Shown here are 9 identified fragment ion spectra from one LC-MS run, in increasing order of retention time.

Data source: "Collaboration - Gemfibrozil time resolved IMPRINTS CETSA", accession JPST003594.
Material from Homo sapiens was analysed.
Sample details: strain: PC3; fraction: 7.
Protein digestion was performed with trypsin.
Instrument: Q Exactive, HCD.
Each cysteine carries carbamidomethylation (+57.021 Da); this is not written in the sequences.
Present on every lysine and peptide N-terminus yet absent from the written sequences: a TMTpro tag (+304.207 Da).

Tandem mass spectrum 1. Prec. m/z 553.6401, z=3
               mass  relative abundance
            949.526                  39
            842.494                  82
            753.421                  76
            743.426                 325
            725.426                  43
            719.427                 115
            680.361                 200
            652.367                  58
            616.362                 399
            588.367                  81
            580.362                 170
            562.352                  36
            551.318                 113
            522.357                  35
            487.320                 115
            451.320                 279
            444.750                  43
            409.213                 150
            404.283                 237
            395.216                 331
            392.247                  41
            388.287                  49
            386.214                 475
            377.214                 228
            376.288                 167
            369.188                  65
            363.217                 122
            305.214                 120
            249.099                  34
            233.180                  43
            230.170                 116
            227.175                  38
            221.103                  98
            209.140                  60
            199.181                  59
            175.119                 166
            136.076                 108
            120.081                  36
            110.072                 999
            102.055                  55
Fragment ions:
m/z 451.32: y1 +K
m/z 580.36: y2 +E
m/z 743.43: y3 +Y
m/z 842.49: y4 +V
m/z 404.28: b1 +V
m/z 551.32: b2 +M(+15.99)
m/z 680.36: b3 +E
m/z 409.21: b4(2+) +H
m/z 562.35: y2-18
m/z 487.32: b2-64
m/z 616.36: b3-64
m/z 753.42: b4-64
m/z 376.29: a1
m/z 652.37: a3
m/z 102.06: imm(E)
m/z 110.07: imm(H)
m/z 136.08: imm(Y)
m/z 305.21: tag ion
Candidates, best first:
  VM(+15.99)EHVYEK (almost certain)

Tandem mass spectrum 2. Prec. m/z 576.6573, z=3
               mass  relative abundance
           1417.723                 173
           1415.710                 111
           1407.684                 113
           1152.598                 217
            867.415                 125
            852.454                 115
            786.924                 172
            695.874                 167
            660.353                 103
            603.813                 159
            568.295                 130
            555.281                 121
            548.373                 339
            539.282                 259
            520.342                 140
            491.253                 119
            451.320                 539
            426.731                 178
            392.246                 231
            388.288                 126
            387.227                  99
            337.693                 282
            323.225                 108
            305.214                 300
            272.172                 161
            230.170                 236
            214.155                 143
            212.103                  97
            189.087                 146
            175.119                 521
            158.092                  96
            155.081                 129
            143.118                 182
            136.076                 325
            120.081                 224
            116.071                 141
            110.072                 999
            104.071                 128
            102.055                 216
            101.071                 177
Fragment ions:
m/z 451.32: y1 +K
m/z 548.37: y2 +P
m/z 852.45: b4
m/z 426.73: b4(2+)
m/z 491.25: b5(2+) +E
m/z 555.28: b6(2+) +Q
m/z 101.07: imm(Q)
m/z 102.06: imm(E)
m/z 120.08: imm(F)
m/z 305.21: tag ion
Candidates, best first:
  FREDEQAPK (almost certain)

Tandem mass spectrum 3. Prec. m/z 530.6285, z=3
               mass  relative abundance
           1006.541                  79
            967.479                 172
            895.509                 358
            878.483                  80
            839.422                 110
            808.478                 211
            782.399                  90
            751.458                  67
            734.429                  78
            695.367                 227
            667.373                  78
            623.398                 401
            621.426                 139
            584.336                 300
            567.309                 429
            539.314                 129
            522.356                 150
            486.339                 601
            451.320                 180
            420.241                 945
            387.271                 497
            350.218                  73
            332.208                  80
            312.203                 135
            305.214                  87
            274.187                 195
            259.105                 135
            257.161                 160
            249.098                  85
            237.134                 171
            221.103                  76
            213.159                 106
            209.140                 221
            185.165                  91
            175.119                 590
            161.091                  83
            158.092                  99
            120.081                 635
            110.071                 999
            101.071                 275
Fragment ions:
m/z 175.12: y1 +R
m/z 274.19: y2 +V
m/z 387.27: y3 +I
m/z 486.34: y4 +V
m/z 623.40: y5 +H
m/z 312.20: y5(2+)
m/z 751.46: y6 +Q
m/z 808.48: y7 +G
m/z 895.51: y8 +S
m/z 420.24: b1 +D
m/z 567.31: b2 +F
m/z 695.37: b3 +Q
m/z 782.40: b4 +S
m/z 839.42: b5 +G
m/z 967.48: b6 +Q
m/z 158.09: y1-17
m/z 257.16: y2-17
m/z 734.43: y6-17
m/z 878.48: y8-17
m/z 1006.54: y9-17
m/z 539.31: a2
m/z 667.37: a3
m/z 185.17: VI-28 internal
m/z 209.14: HV-28 internal
m/z 213.16: VI internal
m/z 237.13: HV internal
m/z 350.22: HVI internal
m/z 101.07: imm(Q)
m/z 110.07: imm(H)
m/z 120.08: imm(F)
m/z 305.21: tag ion
Candidates, best first:
  DFQSGQHVIVR (almost certain)

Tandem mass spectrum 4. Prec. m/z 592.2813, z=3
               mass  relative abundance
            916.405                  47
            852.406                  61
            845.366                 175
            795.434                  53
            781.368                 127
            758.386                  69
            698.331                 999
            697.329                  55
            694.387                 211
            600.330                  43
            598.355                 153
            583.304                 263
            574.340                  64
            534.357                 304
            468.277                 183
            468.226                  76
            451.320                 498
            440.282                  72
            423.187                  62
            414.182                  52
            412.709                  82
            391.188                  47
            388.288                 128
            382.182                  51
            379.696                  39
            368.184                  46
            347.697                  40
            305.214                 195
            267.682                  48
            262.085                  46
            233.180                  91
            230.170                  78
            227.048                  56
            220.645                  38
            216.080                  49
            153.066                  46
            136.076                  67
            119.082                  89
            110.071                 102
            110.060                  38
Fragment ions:
m/z 451.32: y1 +K
m/z 598.36: y2 +M(+15.99)
m/z 758.39: y3 +C
m/z 379.70: y3(2+)
m/z 468.28: b1 +Y
m/z 583.30: b2 +D
m/z 698.33: b3 +D
m/z 845.37: b4 +M(+15.99)
m/z 916.41: b5 +A
m/z 534.36: y2-64
m/z 694.39: y3-64
m/z 347.70: y3-64(2+)
m/z 795.43: y4-64
m/z 781.37: b4-64
m/z 852.41: b5-64
m/z 440.28: a1
m/z 262.09: TC internal
m/z 136.08: imm(Y)
m/z 305.21: tag ion
Candidates, best first:
  YDDM(+15.99)ATCM(+15.99)K (almost certain)

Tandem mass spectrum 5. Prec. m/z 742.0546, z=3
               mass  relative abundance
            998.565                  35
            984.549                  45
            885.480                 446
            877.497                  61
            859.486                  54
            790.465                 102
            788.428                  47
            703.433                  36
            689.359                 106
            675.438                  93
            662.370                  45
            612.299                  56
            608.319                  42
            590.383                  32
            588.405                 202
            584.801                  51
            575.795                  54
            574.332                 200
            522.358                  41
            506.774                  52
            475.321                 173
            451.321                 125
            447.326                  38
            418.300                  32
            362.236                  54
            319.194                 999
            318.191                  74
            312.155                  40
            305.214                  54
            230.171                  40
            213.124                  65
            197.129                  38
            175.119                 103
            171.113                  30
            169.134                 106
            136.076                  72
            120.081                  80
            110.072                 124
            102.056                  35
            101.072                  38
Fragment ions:
m/z 175.12: y1 +R
m/z 574.33: y6
m/z 689.36: y7 +D
m/z 788.43: y8 +V
m/z 885.48: y9 +P
m/z 984.55: y10 +V
m/z 362.24: b1 +G
m/z 475.32: b2 +L
m/z 588.41: b3 +L
m/z 675.44: b4 +S
m/z 790.47: b5 +D
m/z 877.50: b6 +S
m/z 859.49: b6-18
m/z 447.33: a2
m/z 169.13: VP-28 internal
m/z 171.11: VA internal
m/z 197.13: VP internal
m/z 312.16: DVP internal
m/z 305.21: tag ion
Candidates, best first:
  GLLSDSM(+15.99)TDVPVDTGVAAR (almost certain)

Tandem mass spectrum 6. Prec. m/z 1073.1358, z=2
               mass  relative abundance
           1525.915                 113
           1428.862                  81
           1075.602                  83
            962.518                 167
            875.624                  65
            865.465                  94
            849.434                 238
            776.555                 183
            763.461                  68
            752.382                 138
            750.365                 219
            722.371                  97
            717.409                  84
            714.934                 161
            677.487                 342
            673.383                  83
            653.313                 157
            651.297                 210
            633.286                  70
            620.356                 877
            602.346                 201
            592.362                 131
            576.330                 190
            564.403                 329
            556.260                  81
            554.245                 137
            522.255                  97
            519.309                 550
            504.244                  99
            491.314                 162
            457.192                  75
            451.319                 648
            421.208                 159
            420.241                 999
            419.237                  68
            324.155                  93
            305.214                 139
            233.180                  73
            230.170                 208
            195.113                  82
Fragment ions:
m/z 451.32: y1 +K
m/z 564.40: y2 +I
m/z 677.49: y3 +L
m/z 776.56: y4 +V
m/z 875.62: y5 +V
m/z 1428.86: y10
m/z 714.93: y10(2+)
m/z 1525.92: y11 +P
m/z 763.46: y11(2+)
m/z 420.24: b1 +D
m/z 519.31: b2 +V
m/z 620.36: b3 +T
m/z 717.41: b4 +P
m/z 602.35: b3-18
m/z 491.31: a2
m/z 592.36: a3
m/z 195.11: PP internal
m/z 324.16: PPE internal
m/z 421.21: PPPE internal
m/z 457.19: PETE internal
m/z 522.26: PPPET internal
m/z 554.25: PPETE internal
m/z 556.26: PETEV internal
m/z 651.30: PPPETE internal
m/z 653.31: PPETEV internal
m/z 305.21: tag ion
Candidates, best first:
  DVTPPPETEVVLIK (almost certain)

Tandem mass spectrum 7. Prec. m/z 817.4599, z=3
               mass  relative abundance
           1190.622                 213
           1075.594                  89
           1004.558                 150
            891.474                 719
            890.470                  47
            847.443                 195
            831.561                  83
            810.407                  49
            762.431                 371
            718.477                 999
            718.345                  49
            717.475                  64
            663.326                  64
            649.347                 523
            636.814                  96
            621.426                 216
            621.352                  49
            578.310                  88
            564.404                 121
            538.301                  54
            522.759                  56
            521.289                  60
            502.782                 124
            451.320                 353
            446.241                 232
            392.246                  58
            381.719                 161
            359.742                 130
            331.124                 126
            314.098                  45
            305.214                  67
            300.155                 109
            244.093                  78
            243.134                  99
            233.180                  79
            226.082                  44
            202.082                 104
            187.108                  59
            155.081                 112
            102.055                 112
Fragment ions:
m/z 451.32: y1 +K
m/z 564.40: y2 +L
m/z 621.43: y3 +G
m/z 718.48: y4 +P
m/z 359.74: y4(2+)
m/z 831.56: y5 +L
m/z 392.25: b1 +S
m/z 521.29: b2 +E
m/z 578.31: b3 +G
m/z 649.35: b4 +A
m/z 762.43: b5 +L
m/z 891.47: b6 +E
m/z 1004.56: b7 +L
m/z 1075.59: b8 +A
m/z 1190.62: b9 +D
m/z 621.35: a4
m/z 155.08: PG internal
m/z 187.11: VS internal
m/z 202.08: SN internal
m/z 226.08: NE-18 internal
m/z 243.13: LE internal
m/z 244.09: NE internal
m/z 300.16: LAD internal
m/z 331.12: SNE internal
m/z 102.06: imm(E)
m/z 305.21: tag ion
Candidates, best first:
  SEGALELADVSNELPGLK (almost certain)

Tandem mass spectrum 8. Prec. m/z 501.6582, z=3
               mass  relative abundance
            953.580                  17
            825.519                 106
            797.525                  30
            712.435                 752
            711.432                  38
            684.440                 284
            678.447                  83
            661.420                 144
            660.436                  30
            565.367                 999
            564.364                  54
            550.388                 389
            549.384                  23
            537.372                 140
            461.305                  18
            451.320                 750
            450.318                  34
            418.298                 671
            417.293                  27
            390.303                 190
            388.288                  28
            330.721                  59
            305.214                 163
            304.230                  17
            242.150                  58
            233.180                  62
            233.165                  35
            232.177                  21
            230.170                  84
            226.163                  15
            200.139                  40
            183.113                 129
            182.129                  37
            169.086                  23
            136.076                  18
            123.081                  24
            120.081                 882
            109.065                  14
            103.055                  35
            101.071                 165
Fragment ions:
m/z 451.32: y1 +K
m/z 226.16: y1(2+)
m/z 550.39: y2 +V
m/z 678.45: y3 +Q
m/z 418.30: b1 +L
m/z 565.37: b2 +F
m/z 712.44: b3 +F
m/z 825.52: b4 +L
m/z 953.58: b5 +Q
m/z 660.44: y3-18
m/z 661.42: y3-17
m/z 390.30: a1
m/z 537.37: a2
m/z 684.44: a3
m/z 797.53: a4
m/z 242.15: LQ internal
m/z 101.07: imm(Q)
m/z 120.08: imm(F)
m/z 305.21: tag ion
Candidates, best first:
  LFFLQVK (almost certain)

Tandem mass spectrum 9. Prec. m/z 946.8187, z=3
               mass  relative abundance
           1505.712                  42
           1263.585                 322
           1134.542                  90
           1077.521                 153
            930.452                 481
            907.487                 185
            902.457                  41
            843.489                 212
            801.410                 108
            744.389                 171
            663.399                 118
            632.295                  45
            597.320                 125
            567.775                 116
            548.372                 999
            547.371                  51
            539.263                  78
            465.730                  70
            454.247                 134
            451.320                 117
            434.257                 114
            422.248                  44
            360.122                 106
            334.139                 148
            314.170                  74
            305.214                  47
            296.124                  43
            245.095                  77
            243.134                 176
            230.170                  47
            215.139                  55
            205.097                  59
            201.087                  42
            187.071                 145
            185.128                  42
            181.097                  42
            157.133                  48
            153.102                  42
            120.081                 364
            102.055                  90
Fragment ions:
m/z 451.32: y1 +K
m/z 548.37: y2 +P
m/z 663.40: y3 +D
m/z 907.49: y5 +PM(+15.99)
m/z 454.25: y5(2+)
m/z 434.26: b1 +E
m/z 597.32: b2 +Y
m/z 744.39: b3 +F
m/z 801.41: b4 +G
m/z 930.45: b5 +E
m/z 1077.52: b6 +F
m/z 1134.54: b7 +G
m/z 1263.59: b8 +E
m/z 1505.71: b10 +IE
m/z 843.49: y5-64
m/z 422.25: y5-64(2+)
m/z 902.46: a5
m/z 157.13: AI-28 internal
m/z 185.13: AI internal
m/z 187.07: GE internal
m/z 201.09: EA internal
m/z 205.10: FG internal
m/z 215.14: EI-28 internal
m/z 243.13: EI internal
m/z 245.10: PM(+15.99) internal
m/z 314.17: IEA internal
m/z 334.14: FGE internal
m/z 360.12: PM(+15.99)D internal
m/z 102.06: imm(E)
m/z 120.08: imm(F)
m/z 305.21: tag ion
Candidates, best first:
  EYFGEFGEIEAIELPM(+15.99)DPK (almost certain)